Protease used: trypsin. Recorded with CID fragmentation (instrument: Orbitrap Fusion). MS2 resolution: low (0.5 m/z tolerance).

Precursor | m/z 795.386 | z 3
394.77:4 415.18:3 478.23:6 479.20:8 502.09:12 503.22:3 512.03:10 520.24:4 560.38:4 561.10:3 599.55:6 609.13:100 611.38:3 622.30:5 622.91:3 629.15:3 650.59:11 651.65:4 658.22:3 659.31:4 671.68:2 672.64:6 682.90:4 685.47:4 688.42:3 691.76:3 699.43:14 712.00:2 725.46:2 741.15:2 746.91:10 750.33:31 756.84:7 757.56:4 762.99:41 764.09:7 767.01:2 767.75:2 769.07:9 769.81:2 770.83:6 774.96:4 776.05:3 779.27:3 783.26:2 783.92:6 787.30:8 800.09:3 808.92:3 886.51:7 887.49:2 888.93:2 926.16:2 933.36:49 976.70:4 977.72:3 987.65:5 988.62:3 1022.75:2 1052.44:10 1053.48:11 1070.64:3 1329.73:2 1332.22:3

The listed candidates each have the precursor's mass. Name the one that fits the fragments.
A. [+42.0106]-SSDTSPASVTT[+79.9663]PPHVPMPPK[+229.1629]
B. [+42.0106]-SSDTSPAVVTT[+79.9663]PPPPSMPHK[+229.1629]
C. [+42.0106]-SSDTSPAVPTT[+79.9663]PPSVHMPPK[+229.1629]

Best fit: B
The b and y ion matches total 5 for A, 15 for B and 6 for C.

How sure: 95%
Ion assignments: 1022.75 y7, 512.03 y7++, 609.13 y9++ +PP, 699.43 y10++ +T[+79.9663], 750.33 y11++ +T, 933.36 y15++, 976.70 y16++ +S, 520.24 b5, 688.42 b7 +PA, 787.30 b8 +V, 886.51 b9 +V, 987.65 b10 +T, 650.59 y10-H3PO4++, 502.09 b5-H2O, 1070.64 b11-H3PO4, 762.99 p-H3PO4+++, 503.22 b5-H2O isotope, 988.62 b10 isotope